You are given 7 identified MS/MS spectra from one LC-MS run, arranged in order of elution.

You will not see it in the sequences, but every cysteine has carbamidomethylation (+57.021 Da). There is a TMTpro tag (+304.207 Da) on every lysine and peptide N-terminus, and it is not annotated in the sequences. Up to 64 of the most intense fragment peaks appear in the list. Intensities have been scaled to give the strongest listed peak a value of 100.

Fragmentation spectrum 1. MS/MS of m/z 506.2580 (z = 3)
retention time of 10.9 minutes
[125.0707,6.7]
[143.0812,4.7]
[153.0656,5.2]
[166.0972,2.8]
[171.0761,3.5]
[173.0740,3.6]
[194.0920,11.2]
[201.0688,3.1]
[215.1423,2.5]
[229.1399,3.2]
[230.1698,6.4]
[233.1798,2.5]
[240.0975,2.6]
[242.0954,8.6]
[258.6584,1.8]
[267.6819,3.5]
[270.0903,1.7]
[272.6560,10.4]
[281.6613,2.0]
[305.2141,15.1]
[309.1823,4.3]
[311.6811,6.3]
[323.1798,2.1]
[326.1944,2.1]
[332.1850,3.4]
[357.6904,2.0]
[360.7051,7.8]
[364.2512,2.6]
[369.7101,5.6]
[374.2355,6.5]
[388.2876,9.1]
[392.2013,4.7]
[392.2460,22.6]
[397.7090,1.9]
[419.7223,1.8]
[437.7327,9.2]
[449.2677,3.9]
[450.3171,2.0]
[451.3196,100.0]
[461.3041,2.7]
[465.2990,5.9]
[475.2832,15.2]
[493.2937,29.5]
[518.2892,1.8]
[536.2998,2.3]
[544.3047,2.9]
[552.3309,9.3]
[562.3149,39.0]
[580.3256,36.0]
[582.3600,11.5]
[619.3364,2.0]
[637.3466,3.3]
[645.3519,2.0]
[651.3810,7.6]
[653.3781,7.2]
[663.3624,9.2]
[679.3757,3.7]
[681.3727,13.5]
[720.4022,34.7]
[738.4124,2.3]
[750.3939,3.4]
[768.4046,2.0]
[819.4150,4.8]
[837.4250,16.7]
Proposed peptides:
  STSTSS[+79.9663]MK, 99%
Theoretical neutral mass: 1515.7501 Da; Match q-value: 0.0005; Protein match: Microtubule-associated protein 4 (MAP4, P27816)
Ion assignments:
451.3196: y1
582.3600: y2
392.2460: b1
493.2937: b2
580.3256: b3
681.3727: b4
768.4046: b5
651.3810: y3-H3PO4
326.1944: y3-H3PO4(2+)
738.4124: y4-H3PO4
369.7101: y4-H3PO4(2+)
475.2832: b2-H2O
562.3149: b3-H2O
663.3624: b4-H2O
750.3939: b5-H2O
837.4250: b6-H3PO4
364.2512: a1
465.2990: a2
552.3309: a3
653.3781: a4
305.2141: intact tag

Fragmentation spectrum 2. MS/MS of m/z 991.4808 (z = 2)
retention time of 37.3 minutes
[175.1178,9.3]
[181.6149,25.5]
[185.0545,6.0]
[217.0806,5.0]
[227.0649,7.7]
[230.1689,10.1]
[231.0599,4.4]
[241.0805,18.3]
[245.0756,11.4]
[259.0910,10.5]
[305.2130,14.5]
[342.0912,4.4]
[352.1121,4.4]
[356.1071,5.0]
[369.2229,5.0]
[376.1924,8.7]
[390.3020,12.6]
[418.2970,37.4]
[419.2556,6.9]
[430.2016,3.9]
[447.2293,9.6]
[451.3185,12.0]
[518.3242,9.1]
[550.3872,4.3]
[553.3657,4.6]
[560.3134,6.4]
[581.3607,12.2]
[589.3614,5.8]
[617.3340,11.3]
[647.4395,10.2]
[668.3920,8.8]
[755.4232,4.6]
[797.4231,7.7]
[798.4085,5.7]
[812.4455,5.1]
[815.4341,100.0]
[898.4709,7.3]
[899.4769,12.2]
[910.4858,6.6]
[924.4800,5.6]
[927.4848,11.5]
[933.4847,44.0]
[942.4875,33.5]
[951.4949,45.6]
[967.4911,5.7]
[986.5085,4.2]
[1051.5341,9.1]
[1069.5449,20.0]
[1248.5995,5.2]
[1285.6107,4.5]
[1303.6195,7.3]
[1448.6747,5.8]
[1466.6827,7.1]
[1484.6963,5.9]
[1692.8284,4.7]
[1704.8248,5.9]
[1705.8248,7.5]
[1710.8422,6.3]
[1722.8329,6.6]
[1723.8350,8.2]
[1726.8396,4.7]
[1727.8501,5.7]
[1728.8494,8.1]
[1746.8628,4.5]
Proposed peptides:
  LYSSGSST[+79.9663]PTGLAGGSR, 98%
Theoretical neutral mass: 1980.9478 Da; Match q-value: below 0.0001; Protein match: Signal-induced proliferation-associated 1-like protein 3 (SIPA1L3, O60292)
Ion assignments:
175.1178: y1
376.1924: y4
447.2293: y5
560.3134: y6
617.3340: y7
815.4341: y9
418.2970: b1
581.3607: b2
668.3920: b3
755.4232: b4
812.4455: b5
899.4769: b6
986.5085: b7
430.2016: y5-NH3
797.4231: y9-H2O
798.4085: y9-NH3
898.4709: y10-H3PO4
1303.6195: y15-H3PO4
1466.6827: y16-H3PO4
1069.5449: b8-H3PO4
390.3020: a1
553.3657: a2
942.4875: p-H3PO4(2+)
305.2130: intact tag

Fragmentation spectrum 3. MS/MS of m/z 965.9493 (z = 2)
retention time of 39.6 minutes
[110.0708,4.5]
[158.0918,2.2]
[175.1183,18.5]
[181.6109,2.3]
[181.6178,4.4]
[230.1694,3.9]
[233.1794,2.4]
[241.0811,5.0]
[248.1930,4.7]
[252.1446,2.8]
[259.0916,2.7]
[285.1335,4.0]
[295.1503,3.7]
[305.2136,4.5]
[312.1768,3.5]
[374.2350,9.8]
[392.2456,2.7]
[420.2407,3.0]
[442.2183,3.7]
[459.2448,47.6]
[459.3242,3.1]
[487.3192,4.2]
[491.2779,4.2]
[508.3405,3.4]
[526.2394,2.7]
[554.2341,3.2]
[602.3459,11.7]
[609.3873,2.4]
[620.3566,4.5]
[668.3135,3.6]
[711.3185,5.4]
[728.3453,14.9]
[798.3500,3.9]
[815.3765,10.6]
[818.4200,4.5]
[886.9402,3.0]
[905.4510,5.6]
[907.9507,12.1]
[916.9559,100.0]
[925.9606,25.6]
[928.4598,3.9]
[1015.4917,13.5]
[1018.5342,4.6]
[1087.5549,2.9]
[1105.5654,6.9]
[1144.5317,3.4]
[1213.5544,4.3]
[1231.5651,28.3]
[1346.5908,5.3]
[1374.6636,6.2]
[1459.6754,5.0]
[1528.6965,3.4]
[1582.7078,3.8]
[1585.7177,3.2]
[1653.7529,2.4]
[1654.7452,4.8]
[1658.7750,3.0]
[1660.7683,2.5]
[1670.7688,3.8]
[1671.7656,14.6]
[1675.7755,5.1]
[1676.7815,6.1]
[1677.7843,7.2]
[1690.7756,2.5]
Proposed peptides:
  S[+79.9663]LDSESISPGDFHR, 99%
Theoretical neutral mass: 1929.8794 Da; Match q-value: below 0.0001; Protein match: Rho GTPase-activating protein 29 (ARHGAP29, Q52LW3)
Ion assignments:
175.1183: y1
312.1768: y2
459.2448: y3
728.3453: y6
815.3765: y7
928.4598: y8
1015.4917: y9
1144.5317: y10
1231.5651: y11
1346.5908: y12
1459.6754: y13
158.0918: y1-NH3
295.1503: y2-NH3
442.2183: y3-NH3
711.3185: y6-NH3
798.3500: y7-NH3
1213.5544: y11-H2O
487.3192: b2-H3PO4
602.3459: b3-H3PO4
818.4200: b5-H3PO4
905.4510: b6-H3PO4
1018.5342: b7-H3PO4
1105.5654: b8-H3PO4
1374.6636: b11-H3PO4
916.9559: p-H3PO4(2+)
285.1335: internal FH
554.2341: internal PGDFH
110.0708: imm H
305.2136: intact tag

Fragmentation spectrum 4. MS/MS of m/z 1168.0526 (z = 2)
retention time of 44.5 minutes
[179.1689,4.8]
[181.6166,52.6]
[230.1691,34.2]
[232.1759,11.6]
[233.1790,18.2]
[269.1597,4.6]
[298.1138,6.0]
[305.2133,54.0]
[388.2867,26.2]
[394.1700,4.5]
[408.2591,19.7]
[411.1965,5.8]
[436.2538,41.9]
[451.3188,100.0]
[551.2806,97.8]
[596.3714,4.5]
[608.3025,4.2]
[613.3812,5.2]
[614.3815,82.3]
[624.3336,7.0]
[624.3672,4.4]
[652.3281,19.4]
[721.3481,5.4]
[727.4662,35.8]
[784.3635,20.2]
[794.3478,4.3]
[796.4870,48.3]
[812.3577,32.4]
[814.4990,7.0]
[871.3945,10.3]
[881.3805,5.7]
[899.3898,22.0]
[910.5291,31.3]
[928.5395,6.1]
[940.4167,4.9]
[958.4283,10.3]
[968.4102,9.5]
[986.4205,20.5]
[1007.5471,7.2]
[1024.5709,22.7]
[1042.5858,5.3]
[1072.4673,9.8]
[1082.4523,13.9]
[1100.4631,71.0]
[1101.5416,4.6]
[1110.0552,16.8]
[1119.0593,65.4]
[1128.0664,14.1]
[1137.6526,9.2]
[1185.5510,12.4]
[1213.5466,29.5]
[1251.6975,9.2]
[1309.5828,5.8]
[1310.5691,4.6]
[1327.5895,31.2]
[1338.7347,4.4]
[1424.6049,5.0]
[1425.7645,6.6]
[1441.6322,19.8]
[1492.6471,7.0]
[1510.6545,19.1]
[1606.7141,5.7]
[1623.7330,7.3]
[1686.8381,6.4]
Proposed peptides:
  MDTCSSNLNNS[+79.9663]IYK, 99%
Theoretical neutral mass: 2334.0882 Da; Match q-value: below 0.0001; Protein match: Proteinase-activated receptor 1 (F2R, P25116)
Ion assignments:
451.3188: y1
614.3815: y2
727.4662: y3
436.2538: b1
551.2806: b2
652.3281: b3
812.3577: b4
899.3898: b5
986.4205: b6
1100.4631: b7
1213.5466: b8
1327.5895: b9
1441.6322: b10
596.3714: y2-H2O
796.4870: y4-H3PO4
910.5291: y5-H3PO4
1024.5709: y6-H3PO4
1137.6526: y7-H3PO4
1251.6975: y8-H3PO4
1338.7347: y9-H3PO4
1425.7645: y10-H3PO4
1686.8381: y12-H3PO4
794.3478: b4-H2O
881.3805: b5-H2O
968.4102: b6-H2O
1082.4523: b7-H2O
1309.5828: b9-H2O
1310.5691: b9-NH3
1424.6049: b10-NH3
1510.6545: b11-H3PO4
1623.7330: b12-H3PO4
408.2591: a1
624.3336: a3
784.3635: a4
871.3945: a5
958.4283: a6
1072.4673: a7
1185.5510: a8
1119.0593: p-H3PO4(2+)
305.2133: intact tag

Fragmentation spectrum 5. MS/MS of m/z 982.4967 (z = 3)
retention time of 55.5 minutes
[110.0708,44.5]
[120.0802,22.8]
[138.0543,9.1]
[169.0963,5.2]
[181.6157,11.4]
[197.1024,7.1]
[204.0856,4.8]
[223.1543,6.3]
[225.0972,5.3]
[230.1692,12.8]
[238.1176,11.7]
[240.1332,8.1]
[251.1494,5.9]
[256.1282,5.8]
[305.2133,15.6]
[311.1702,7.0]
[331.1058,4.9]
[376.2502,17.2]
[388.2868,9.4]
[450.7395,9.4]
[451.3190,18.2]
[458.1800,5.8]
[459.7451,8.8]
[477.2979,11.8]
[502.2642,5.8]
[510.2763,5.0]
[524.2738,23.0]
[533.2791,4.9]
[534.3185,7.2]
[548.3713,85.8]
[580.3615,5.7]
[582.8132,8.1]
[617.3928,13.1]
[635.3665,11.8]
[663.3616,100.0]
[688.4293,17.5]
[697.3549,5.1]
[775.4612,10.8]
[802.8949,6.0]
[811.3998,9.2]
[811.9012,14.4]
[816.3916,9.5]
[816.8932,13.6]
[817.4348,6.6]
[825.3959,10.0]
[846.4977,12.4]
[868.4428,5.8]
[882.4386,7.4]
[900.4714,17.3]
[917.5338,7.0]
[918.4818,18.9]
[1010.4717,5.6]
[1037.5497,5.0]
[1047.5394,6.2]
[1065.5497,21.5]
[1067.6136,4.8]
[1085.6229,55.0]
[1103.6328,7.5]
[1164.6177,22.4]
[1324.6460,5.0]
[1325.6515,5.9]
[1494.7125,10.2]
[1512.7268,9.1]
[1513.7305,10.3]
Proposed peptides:
  ATGEPGTFVCTSHLPAAASAS[+79.9663]PK, 99%
Theoretical neutral mass: 2944.4651 Da; Protein match: MICAL-like protein 2 (MICALL2, Q8IY33)
Ion assignments:
451.3190: y1
548.3713: y2
376.2502: b1
477.2979: b2
534.3185: b3
663.3616: b4
817.4348: b6
918.4818: b7
1065.5497: b8
1164.6177: b9
1324.6460: b10
1512.7268: b12
825.3959: b13(2+)
617.3928: y3-H3PO4
697.3549: y3-H2O
688.4293: y4-H3PO4
775.4612: y5-H3PO4
846.4977: y6-H3PO4
917.5338: y7-H3PO4
1085.6229: y9-H3PO4
802.8949: y13-NH3(2+)
900.4714: b7-H2O
1047.5394: b8-H2O
1494.7125: b12-H2O
816.3916: b13-H2O(2+)
635.3665: a4
1037.5497: a8
169.0963: internal PA
197.1024: internal SH-CO
223.1543: internal HL-CO
225.0972: internal SH
238.1176: internal PGT-H2O
240.1332: internal PAA
251.1494: internal HL
256.1282: internal PGT
311.1702: internal PAAA
502.2642: internal PGTFV
110.0708: imm H
120.0802: imm F
305.2133: intact tag
816.8932: b13-H2O(2+) 13C
1325.6515: b10 13C
1513.7305: b12 13C

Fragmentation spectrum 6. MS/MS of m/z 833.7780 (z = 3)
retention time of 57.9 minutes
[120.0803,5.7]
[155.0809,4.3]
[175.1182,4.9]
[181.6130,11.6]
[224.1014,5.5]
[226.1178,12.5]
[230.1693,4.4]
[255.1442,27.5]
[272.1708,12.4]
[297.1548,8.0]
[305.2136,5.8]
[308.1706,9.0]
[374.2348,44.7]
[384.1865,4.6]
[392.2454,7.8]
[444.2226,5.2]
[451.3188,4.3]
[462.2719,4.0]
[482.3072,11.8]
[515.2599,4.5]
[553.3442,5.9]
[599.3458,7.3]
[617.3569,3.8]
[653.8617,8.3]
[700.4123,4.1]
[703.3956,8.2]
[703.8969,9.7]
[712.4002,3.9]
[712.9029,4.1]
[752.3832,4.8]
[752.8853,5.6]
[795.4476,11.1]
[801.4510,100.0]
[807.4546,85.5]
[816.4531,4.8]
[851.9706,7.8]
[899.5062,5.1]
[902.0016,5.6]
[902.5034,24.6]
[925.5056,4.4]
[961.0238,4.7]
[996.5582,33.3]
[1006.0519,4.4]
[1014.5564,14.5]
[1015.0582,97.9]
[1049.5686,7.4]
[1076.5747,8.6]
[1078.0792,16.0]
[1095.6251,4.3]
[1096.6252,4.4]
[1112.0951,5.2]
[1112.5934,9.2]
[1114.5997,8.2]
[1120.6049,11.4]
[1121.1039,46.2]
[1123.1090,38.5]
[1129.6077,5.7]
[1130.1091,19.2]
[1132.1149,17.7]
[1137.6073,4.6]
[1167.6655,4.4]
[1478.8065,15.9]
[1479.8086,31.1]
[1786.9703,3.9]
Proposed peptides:
  S[+79.9663]PQPARPGSAAVPGAAFAPIPR, 99%
Theoretical neutral mass: 2498.3120 Da; Protein match: Isoform 2 of Synaptopodin (SYNPO, Q8N3V7-2)
Ion assignments:
175.1182: y1
272.1708: y2
482.3072: y4
553.3442: y5
700.4123: y6
899.5062: y9
996.5582: y10
1095.6251: y11
1478.8065: y16
902.0016: y19(2+)
1014.5564: y21(2+)
752.3832: b12(2+)
255.1442: y2-NH3
1006.0519: y21-NH3(2+)
599.3458: b3-H3PO4
462.2719: b6-H3PO4(2+)
653.8617: b11-H3PO4(2+)
703.3956: b12-H3PO4(2+)
226.1178: internal PGA
297.1548: internal QPA
384.1865: internal PGSAA
444.2226: internal PGAAF
515.2599: internal PGAAFA
120.0803: imm F
305.2136: intact tag
703.8969: b12-H3PO4(2+) 13C
752.8853: b12(2+) 13C
1096.6252: y11 13C

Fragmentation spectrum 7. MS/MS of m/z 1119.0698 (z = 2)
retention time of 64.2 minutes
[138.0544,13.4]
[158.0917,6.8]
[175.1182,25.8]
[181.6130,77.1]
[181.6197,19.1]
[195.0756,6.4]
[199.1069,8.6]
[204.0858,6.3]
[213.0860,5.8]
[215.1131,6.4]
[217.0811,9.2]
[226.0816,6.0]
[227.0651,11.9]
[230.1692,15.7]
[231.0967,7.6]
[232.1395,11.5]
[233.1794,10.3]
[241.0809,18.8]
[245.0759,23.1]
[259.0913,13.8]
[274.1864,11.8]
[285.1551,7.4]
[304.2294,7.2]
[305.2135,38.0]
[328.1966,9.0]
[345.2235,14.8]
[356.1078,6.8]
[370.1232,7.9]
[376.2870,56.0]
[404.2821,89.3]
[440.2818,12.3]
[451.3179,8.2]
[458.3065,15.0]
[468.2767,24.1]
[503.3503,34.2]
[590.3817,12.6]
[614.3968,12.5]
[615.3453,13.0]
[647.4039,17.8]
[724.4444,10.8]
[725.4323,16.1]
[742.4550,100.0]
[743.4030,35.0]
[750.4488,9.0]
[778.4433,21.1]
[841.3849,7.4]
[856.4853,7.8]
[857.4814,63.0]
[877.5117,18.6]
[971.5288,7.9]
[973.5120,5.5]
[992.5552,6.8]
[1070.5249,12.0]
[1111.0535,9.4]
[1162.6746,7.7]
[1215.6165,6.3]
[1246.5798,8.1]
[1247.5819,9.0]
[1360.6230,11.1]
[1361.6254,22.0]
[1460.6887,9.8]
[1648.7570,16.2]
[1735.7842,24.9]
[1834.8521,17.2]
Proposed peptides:
  VVSGMVNCNDDQGVLLGR, 99%
Theoretical neutral mass: 2236.1265 Da; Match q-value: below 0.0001; Protein match: Protein-glutamine gamma-glutamyltransferase 2 (TGM2, P21980)
Ion assignments:
175.1182: y1
232.1395: y2
345.2235: y3
458.3065: y4
614.3968: y6
742.4550: y7
857.4814: y8
1246.5798: y11
1360.6230: y12
404.2821: b1
503.3503: b2
590.3817: b3
647.4039: b4
778.4433: b5
877.5117: b6
158.0917: y1-NH3
215.1131: y2-NH3
328.1966: y3-NH3
725.4323: y7-NH3
376.2870: a1
750.4488: a5
285.1551: internal QGV
305.2135: intact tag
1247.5819: y11 13C

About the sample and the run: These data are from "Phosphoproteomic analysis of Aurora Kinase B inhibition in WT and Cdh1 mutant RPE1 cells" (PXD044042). The sample material stems from Homo sapiens. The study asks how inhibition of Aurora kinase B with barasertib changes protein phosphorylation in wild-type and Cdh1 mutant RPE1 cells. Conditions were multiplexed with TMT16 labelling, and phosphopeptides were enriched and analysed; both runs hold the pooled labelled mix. Conditions of this sample: strain: RPE1; material: cells; tmt mix: wild type and Cdh1 mutant, barasertib and untreated. The digesting enzyme was trypsin. Instrument used: Orbitrap Eclipse. Fragmentation used: HCD.